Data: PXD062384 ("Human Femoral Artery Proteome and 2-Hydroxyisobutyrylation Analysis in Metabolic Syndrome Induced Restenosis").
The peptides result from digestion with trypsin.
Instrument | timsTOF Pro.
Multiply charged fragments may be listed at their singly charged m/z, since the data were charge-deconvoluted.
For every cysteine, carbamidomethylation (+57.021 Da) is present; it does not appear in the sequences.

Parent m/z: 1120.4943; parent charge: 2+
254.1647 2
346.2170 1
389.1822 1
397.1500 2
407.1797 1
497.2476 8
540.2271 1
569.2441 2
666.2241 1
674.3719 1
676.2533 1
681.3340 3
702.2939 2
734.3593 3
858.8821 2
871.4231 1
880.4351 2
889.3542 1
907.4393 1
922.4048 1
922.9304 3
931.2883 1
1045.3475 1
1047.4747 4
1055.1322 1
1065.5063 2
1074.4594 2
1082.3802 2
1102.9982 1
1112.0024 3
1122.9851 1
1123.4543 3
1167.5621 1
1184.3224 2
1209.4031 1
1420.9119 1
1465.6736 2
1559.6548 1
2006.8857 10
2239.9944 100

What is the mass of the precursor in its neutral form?
(m/z − 1.00728) × 2 = 2238.974 Da.

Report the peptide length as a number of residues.
Its length is 21 residues.

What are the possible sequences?
RPGGEPSPEGTTGQSYNQYSQ 99%

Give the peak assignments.
b(2) 254.1647 | b(5) 497.2476 | b(7) 681.3340 | y(7) 889.3542 | b(9) 907.4393 | b(18)²⁺ 922.4048 | b(20)²⁺ 1047.4747 | b(11) 1065.5063 | y(9) 1074.4594 | p-NH3²⁺ 1112.0024 | y(14) 1559.6548 | b(19) 2006.8857 | p 2239.9944